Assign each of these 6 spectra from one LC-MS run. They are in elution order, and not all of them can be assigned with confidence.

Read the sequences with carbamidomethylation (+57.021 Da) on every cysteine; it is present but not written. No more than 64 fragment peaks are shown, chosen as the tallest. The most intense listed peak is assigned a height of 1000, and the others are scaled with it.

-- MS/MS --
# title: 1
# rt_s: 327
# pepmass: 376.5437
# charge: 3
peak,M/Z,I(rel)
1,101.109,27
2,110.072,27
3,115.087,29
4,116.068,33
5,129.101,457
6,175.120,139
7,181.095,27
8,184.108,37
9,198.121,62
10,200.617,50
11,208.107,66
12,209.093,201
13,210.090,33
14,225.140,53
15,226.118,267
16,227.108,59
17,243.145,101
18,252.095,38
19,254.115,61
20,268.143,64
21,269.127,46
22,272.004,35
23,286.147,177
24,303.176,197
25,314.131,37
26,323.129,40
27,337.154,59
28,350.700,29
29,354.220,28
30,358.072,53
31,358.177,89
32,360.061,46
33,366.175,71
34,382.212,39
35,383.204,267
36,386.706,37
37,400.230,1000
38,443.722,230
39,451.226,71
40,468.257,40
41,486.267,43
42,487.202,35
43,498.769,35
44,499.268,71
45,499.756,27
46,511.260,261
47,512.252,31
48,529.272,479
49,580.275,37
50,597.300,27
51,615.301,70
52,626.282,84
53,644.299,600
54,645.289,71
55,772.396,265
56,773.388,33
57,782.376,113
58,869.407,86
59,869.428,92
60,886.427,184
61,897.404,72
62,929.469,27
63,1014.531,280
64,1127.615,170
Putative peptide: LKNKDEPQR
Chance of being right: 99%
Modified residues: none | Chemical formula: C47H82N16O16 | Theoretical neutral mass: 1126.6095 Da | Error: -0.2 ppm | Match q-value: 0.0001 | Measured neutral mass: 1126.609 Da
Labelled peaks:
- 175.12: y1
- 303.18: y2
- 400.23: y3
- 200.62: y3++
- 529.27: y4
- 644.30: y5
- 772.40: y6
- 386.71: y6++
- 886.43: y7
- 443.72: y7++
- 1014.53: y8
- 286.15: y2-NH3
- 383.20: y3-NH3
- 511.26: y4-H2O
- 512.25: y4-NH3
- 626.28: y5-H2O
- 869.41: y7-NH3
- 498.77: y8-H2O++
- 468.26: b8-H2O++
- 1127.62: parent
- 226.12: int. PQ
- 243.15: int. KN
- 486.27: int. KNKD

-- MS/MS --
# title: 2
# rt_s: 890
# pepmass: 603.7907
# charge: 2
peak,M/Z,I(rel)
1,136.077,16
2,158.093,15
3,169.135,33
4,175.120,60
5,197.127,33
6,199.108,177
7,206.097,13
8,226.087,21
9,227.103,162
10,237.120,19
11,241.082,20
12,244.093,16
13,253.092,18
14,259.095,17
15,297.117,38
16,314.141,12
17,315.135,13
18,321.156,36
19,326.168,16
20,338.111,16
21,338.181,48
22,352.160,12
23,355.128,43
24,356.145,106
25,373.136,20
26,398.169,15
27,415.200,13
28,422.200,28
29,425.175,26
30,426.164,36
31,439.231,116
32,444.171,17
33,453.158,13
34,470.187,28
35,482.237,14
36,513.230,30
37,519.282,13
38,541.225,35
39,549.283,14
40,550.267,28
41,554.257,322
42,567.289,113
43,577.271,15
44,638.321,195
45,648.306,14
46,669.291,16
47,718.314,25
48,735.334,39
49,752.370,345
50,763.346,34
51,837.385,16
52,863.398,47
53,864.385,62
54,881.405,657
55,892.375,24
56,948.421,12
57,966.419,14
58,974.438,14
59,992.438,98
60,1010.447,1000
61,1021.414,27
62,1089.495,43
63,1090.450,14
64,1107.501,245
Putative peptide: VPEENAQTYR
Chance of being right: 99%
Modified residues: none | Chemical formula: C51H79N15O19 | Theoretical neutral mass: 1205.5677 Da | Error: -0.7 ppm | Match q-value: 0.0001 | Measured neutral mass: 1205.567 Da
Labelled peaks:
- 175.12: y1
- 338.18: y2
- 439.23: y3
- 567.29: y4
- 638.32: y5
- 752.37: y6
- 881.41: y7
- 1010.45: y8
- 1107.50: y9
- 554.26: y9++
- 197.13: b2
- 326.17: b3
- 158.09: y1-NH3
- 321.16: y2-NH3
- 422.20: y3-NH3
- 549.28: y4-H2O
- 550.27: y4-NH3
- 735.33: y6-NH3
- 863.40: y7-H2O
- 864.39: y7-NH3
- 992.44: y8-H2O
- 1089.50: y9-H2O
- 169.14: a2
- 199.11: int. PE-CO
- 227.10: int. PE
- 244.09: int. EN
- 356.15: int. PEE
- 373.14: int. EEN
- 444.17: int. EENA
- 470.19: int. PEEN
- 541.23: int. PEENA
- 136.08: imm(Y)

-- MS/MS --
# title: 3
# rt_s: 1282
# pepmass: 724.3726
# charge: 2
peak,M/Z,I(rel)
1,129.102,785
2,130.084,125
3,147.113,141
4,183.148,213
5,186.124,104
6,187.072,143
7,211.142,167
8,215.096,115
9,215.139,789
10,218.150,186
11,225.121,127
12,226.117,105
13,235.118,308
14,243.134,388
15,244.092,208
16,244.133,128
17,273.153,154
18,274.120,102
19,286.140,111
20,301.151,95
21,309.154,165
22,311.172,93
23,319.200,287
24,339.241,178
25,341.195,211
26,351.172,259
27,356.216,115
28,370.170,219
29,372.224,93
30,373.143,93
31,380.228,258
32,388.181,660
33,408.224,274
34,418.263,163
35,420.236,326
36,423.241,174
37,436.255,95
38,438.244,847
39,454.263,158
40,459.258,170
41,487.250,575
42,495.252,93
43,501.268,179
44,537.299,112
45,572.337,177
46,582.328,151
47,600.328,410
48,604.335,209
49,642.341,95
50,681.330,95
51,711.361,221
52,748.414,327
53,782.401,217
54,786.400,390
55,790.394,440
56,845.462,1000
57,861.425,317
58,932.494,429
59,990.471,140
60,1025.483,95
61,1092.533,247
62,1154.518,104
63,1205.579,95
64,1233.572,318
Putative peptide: EIICSPPNVPHGK
Chance of being right: 99%
Modified residues: only the fixed ones | Chemical formula: C63H102N18O19S | Theoretical neutral mass: 1446.7289 Da | Error: +1.2 ppm | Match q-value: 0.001 | Measured neutral mass: 1446.731 Da
Labelled peaks:
- 147.11: y1
- 341.20: y3
- 438.24: y4
- 748.41: y7
- 845.46: y8
- 423.24: y8++
- 932.49: y9
- 1092.53: y10
- 243.13: b2
- 356.22: b3
- 129.10: y1-H2O
- 130.08: y1-NH3
- 186.12: y2-H2O
- 420.24: y4-H2O
- 225.12: b2-H2O
- 215.14: a2
- 309.15: int. PPN
- 311.17: int. PNV
- 408.22: int. PPNV

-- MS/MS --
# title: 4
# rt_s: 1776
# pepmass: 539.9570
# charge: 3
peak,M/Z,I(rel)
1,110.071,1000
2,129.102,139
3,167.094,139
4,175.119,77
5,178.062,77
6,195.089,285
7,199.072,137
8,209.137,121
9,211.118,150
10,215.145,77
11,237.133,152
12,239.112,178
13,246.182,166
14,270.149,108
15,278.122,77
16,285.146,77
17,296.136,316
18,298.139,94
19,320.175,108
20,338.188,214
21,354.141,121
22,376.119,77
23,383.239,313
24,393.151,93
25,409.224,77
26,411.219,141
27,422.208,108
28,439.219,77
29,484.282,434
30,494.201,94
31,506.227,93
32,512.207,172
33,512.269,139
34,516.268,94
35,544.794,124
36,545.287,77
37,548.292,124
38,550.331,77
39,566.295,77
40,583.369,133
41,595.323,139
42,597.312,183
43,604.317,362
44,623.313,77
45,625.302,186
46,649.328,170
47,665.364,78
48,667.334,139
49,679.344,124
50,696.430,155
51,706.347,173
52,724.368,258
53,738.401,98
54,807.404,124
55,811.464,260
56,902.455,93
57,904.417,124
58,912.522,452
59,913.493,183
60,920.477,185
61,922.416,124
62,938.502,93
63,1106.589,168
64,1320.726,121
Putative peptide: (pyro)-QSVLTGHTDIVTHVK
Chance of being right: 99%
Modified residues: cyclisation to pyroglutamate on the N-terminus | Chemical formula: C71H116N20O23 | Theoretical neutral mass: 1616.8522 Da | Error: -1.9 ppm | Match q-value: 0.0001 | Measured neutral mass: 1616.849 Da
Labelled peaks:
- 246.18: y2
- 383.24: y3
- 484.28: y4
- 696.43: y6
- 811.46: y7
- 912.52: y8
- 1106.59: y10
- 604.32: y11++
- 1320.73: y12
- 199.07: b2
- 298.14: b3
- 411.22: b4
- 512.27: b5
- 706.35: b7
- 807.40: b8
- 922.42: b9
- 129.10: y1-H2O
- 544.79: y10-H2O++
- 545.29: y10-NH3++
- 595.32: y11-H2O++
- 904.42: b9-H2O
- 270.15: a3
- 195.09: int. GH
- 209.14: int. HV-CO
- 211.12: int. HT-CO
- 237.13: int. HV
- 239.11: int. HT
- 278.12: int. TGH-H2O
- 296.14: int. TGH
- 354.14: int. HTD
- 110.07: imm(H)

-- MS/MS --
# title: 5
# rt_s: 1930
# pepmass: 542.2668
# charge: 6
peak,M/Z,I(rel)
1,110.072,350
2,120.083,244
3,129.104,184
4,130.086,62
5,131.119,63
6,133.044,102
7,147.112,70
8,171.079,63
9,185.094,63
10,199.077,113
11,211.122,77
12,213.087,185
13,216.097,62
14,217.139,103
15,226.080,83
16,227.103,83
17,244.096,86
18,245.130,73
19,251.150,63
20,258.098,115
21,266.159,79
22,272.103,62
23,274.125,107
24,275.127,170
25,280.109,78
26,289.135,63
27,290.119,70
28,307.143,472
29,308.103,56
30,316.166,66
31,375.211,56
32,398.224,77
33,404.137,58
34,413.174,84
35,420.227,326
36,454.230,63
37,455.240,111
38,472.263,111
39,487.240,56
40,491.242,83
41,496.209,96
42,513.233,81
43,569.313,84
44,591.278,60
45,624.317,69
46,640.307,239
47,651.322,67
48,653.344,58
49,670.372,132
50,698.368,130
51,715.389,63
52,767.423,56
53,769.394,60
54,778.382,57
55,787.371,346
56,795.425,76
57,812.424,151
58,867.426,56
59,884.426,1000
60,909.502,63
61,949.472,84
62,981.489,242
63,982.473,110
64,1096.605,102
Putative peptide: NECFLHHKDDKPDLPPFARPEADVLCK
Chance of being right: 60%
Measured neutral mass: 3247.557 Da
Labelled peaks:
- 147.11: y1
- 307.14: y2
- 420.23: y3
- 653.34: y11++
- 244.10: b2
- 981.49: b25+++
- 129.10: y1-H2O
- 130.09: y1-NH3
- 289.14: y2-H2O
- 290.12: y2-NH3
- 226.08: b2-H2O
- 216.10: a2
- 316.17: int. PFA
- 698.37: int. PFARPE
- 110.07: imm(H)
- 120.08: imm(F)
- 133.04: imm(C(cam))

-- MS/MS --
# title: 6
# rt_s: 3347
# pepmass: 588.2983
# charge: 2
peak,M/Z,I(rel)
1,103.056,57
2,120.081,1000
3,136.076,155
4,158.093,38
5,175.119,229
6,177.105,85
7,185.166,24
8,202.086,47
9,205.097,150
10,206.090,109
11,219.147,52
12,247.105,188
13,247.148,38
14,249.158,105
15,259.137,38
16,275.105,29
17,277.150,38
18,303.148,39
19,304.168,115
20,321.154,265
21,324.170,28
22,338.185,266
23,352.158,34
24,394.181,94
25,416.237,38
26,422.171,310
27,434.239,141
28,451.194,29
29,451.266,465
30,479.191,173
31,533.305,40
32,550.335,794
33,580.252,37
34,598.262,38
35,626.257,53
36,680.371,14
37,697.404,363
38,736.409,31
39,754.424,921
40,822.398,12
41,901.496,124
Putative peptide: (pyro)-QYFGFVLYR
Chance of being right: 99%
Modified residues: cyclisation to pyroglutamate on the N-terminus | Chemical formula: C60H78N12O13 | Theoretical neutral mass: 1174.5811 Da | Error: +0.8 ppm | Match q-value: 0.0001 | Measured neutral mass: 1174.582 Da
Labelled peaks:
- 175.12: y1
- 338.19: y2
- 451.27: y3
- 550.34: y4
- 697.40: y5
- 754.42: y6
- 901.50: y7
- 275.11: b2
- 422.17: b3
- 479.19: b4
- 626.26: b5
- 158.09: y1-NH3
- 321.15: y2-NH3
- 434.24: y3-NH3
- 533.31: y4-NH3
- 680.37: y5-NH3
- 247.11: a2
- 394.18: a3
- 451.19: a4
- 598.26: a5
- 205.10: int. FG
- 304.17: int. GFV
- 120.08: imm(F)
- 136.08: imm(Y)

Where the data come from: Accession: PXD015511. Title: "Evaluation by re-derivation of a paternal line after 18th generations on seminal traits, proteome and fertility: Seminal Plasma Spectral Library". The sample derives from Oryctolagus cuniculus. Conditions of this sample: strain: paternal line R; material: seminal plasma; extract: 1D SDS-PAGE gel slices, in-gel trypsin digest. The proteins underwent trypsin digestion. The instrument used was TripleTOF 5600.